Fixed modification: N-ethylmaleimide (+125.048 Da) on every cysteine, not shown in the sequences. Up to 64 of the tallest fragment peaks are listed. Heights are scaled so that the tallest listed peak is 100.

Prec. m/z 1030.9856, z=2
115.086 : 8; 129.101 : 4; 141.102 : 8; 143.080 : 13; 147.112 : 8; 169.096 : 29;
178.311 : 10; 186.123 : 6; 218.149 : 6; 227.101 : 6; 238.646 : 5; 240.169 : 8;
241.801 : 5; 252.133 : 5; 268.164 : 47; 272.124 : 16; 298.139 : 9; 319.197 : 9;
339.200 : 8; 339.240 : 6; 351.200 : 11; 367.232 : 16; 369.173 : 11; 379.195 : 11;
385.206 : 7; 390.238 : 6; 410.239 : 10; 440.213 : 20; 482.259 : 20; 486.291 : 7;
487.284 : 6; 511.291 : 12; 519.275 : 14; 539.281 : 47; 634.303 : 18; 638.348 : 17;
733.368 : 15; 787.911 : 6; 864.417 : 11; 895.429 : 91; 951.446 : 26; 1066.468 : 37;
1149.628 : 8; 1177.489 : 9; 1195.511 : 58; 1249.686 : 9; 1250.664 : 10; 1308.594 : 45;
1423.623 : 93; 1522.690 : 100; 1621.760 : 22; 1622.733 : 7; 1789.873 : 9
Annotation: 147.112 [y1] | 218.149 [y2] | 319.197 [y3] | 390.238 [y4] | 519.275 [y5] | 634.303 [y6] | 733.368 [y7] | 864.417 [y8] | 951.446 [y9] | 1066.468 [y10] | 1195.511 [y11] | 1308.594 [y12] | 1423.623 [y13] | 1522.690 [y14] | 1621.760 [y15] | 895.429 [y17++] | 143.080 [b2] | 272.124 [b3] | 369.173 [b4] | 440.213 [b5] | 539.281 [b6] | 638.348 [b7] | 129.101 [y1-H2O] | 115.086 [a2] | 141.102 [int(PA-CO)] | 169.096 [int(PA)] | 227.101 [int(EP)] | 268.164 [int(PAV)] | 298.139 [int(AEP)] | 367.232 [int(PAVV)] | 385.206 [int(AVVD)] | 482.259 [int(PAVVD)]
Call: AAEPAVVDLEDSMVDEATAK
Probability correct: 99%
Monoisotopic mass: 2059.9620 Da | Mass error: -2.6 ppm | Neutral mass: 2059.957 Da | Order not shown by the fragments: none

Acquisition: The study's record names Yarrowia lipolytica and Rhodotorula toruloides. Cryomilled cells lysed in SDS, reduced, NEM-alkylated, methanol-chloroform precipitated, UPS2 spiked, LysC/trypsin digested, medium-pH reverse-phase fractionated into 24 fractions; label-free DDA on nLC-1200 with Orbitrap Fusion Lumos, 90-min gradient. Digest: trypsin. Fragmentation technique: HCD.